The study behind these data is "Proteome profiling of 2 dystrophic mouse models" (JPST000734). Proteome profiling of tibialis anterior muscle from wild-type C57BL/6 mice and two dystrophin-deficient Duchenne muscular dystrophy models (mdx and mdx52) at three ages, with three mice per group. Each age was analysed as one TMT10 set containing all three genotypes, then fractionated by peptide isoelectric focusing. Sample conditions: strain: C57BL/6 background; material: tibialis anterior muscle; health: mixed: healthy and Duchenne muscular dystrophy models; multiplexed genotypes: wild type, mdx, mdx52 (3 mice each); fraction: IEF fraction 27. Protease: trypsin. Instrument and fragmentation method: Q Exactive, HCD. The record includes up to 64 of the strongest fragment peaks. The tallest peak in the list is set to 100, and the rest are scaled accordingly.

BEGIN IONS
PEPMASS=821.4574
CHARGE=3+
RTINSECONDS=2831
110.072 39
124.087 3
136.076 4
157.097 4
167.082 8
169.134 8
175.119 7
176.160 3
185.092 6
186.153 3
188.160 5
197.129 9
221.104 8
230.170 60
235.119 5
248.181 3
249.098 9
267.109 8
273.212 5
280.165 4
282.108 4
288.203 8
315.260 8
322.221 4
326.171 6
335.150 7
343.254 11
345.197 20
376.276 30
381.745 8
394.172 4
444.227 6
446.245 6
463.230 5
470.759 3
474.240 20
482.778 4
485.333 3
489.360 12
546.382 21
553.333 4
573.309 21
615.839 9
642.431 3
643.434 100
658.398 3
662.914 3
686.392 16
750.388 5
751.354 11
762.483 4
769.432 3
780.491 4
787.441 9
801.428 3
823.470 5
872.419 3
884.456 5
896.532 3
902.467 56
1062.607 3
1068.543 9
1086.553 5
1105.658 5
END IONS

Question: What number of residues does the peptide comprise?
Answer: Residues: 19.

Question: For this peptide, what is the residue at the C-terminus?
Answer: Lysine, K.

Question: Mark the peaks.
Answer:
110.072: immonium H
157.097: internal PS-CO
167.082: internal PS-H2O
169.134: internal PV-CO
185.092: internal PS
197.129: internal PV
230.170: intact tag
235.119: internal HP
249.098: internal EH-H2O
267.109: internal EH
322.221: y4^2
326.171: internal PVE
345.197: b1
376.276: y1
446.245: a2
463.230: internal PVEH
474.240: b2
489.360: y2
546.382: y3
553.333: y8^2
573.309: b3
643.434: y4
658.398: a4
686.392: b4
769.432: b5-H2O
780.491: y5
787.441: b5
884.456: b6-H2O
902.467: b6
1068.543: b8-H2O
1086.553: b8
1105.658: y8

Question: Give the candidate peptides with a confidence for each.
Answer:
1. [+229.1629]-DEVLTDPSLASPVEHPGLK[+229.1629]: 99%

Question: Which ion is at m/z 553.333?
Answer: The annotation at m/z 553.333 is y8^2, which stands for the last 8 residues (PVEHPGLK), charge 2+.

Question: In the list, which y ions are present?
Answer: y1, y2, y3, y4, y5 and y8.

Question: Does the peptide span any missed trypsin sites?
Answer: None.